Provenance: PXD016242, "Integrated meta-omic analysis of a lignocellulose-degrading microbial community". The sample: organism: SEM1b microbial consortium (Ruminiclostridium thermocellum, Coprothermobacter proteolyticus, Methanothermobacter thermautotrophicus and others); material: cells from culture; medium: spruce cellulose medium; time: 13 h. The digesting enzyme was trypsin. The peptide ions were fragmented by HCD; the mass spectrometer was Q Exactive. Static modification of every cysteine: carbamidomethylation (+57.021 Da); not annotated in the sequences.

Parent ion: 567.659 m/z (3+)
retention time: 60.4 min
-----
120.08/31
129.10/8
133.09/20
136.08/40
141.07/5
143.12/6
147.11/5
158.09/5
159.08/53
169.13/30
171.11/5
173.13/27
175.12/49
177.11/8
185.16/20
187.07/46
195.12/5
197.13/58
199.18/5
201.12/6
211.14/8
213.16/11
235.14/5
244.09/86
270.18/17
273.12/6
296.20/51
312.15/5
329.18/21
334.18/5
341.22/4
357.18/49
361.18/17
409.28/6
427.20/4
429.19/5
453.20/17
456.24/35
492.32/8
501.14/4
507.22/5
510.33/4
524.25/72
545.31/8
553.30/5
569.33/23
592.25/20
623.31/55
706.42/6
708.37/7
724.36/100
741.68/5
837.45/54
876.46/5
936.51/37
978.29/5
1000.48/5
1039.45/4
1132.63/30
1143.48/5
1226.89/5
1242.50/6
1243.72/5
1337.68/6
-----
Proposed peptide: DAGLVIPVVITVYADR
Conf.: 0.99
Modified residues: none
Matched intensity: 82%
From protein: Large ribosomal subunit protein uL11 (rplK, A3DIZ0)
Organism: Acetivibrio thermocellus
Residues the ladder does not order: D1-A2, P7-V8, A14-D15
Annotated peaks: y6 724.36 | b3 244.09 | y4 524.25 | int PV 197.13 | y5 623.31 | y7 837.45 | a2 159.08 | int PVV 296.20 | y1 175.12 | b4 357.18 | b2 187.07 | Imm-Y 136.08 | y8 936.51 | b5 456.24 | int PV-CO 169.13 | y10 1132.63 | int TV-CO 173.13 | b6 569.33 | a4 329.18 | int LV-CO 185.16 | int GLV 270.18 | y3 361.18 | int LV 213.16 | int IP 211.14 | y2-NH3 273.12 | int GL-CO 143.12 | int VIPV 409.28 | int TV 201.12 | int VYA 334.18 | y4-NH3 507.22 | int GL 171.11 | y1-NH3 158.09 | int PVVIT 510.33 | int AGLV 341.22